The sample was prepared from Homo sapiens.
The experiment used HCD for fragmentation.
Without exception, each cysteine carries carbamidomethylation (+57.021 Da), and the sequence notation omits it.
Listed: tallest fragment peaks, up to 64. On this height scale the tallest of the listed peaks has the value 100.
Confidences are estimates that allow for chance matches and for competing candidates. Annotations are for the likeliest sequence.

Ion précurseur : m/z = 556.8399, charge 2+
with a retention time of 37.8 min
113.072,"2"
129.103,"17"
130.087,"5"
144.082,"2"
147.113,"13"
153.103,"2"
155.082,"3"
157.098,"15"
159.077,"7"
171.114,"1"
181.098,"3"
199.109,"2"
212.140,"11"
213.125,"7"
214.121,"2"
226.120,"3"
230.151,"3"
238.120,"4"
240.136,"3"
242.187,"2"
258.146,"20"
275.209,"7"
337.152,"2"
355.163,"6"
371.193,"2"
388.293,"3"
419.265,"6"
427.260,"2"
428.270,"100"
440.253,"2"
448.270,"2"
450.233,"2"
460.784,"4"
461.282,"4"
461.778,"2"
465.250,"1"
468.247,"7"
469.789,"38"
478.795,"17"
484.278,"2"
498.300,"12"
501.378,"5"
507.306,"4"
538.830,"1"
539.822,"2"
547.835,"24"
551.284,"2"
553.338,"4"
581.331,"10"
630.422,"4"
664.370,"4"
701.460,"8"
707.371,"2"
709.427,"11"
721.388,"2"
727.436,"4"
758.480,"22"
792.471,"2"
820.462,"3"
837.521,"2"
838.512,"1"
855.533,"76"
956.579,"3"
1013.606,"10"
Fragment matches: {"y1 +K": 147.113, "y2 +K": 275.209, "y3 +L": 388.293, "y4 +L": 501.378, "y5 +E": 630.422, "y6 +A": 701.460, "y7 +G": 758.480, "y8 +P": 855.533, "y8^2": 428.270, "y9 +T": 956.579, "y9^2": 478.795, "y10 +G": 1013.606, "y10^2": 507.306, "b2 +VG": 157.098, "b3 +T": 258.146, "y1-17": 130.087, "y8-18": 837.521, "y8-17": 838.512, "y8-18^2": 419.265, "y9-18^2": 469.789, "y10-18^2": 498.300, "b3-18": 240.136, "b6-18": 465.250, "b8-18": 707.371, "b9-18": 820.462, "a2": 129.103, "a3": 230.151, "p-18^2": 547.835, "internal PG": 155.082, "internal GT": 159.077, "internal TP-28": 171.114, "internal TP-18": 181.098, "internal TP": 199.109, "internal PGA": 226.120, "internal LK": 242.187, "internal PGAE": 355.163, "internal GAEL": 371.193, "internal AELL": 427.260, "internal PGAEL": 468.247, "internal PGAELL": 581.331}
Peptide matches:
* VGTPGAELLKK - 99%
Backbone bonds with an ion: 10 of 10
Order taken from the database: none